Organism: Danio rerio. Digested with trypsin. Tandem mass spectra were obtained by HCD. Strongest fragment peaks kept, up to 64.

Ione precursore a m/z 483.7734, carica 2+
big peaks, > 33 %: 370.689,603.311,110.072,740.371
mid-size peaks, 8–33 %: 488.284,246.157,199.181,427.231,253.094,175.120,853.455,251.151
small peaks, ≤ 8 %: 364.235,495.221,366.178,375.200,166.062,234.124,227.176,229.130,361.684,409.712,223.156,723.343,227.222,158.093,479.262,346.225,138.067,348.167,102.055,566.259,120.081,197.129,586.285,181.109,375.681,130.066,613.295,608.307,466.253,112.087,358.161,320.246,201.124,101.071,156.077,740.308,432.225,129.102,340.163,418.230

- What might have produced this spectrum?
  ILHDLEAR, firm

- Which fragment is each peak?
  imm. E: 102.055
imm. H: 110.072
imm. R-17: 112.087
y_1-17: 158.093
y_1: 175.120
a_2: 199.181
LH-28 internal: 223.156
b_2: 227.176
y_2-17: 229.130
y_2: 246.157
LH internal: 251.151
HD internal: 253.094
b_3-18: 346.225
DLE internal: 358.161
y_6-18^2: 361.684
b_3: 364.235
LHD internal: 366.178
y_6^2: 370.689
y_3: 375.200
y_7-18^2: 418.230
y_7^2: 427.231
b_4: 479.262
y_4: 488.284
HDLE internal: 495.221
y_5-17: 586.285
y_5: 603.311
y_6-17: 723.343
y_6: 740.371
y_7: 853.455

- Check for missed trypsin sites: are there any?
  Zero.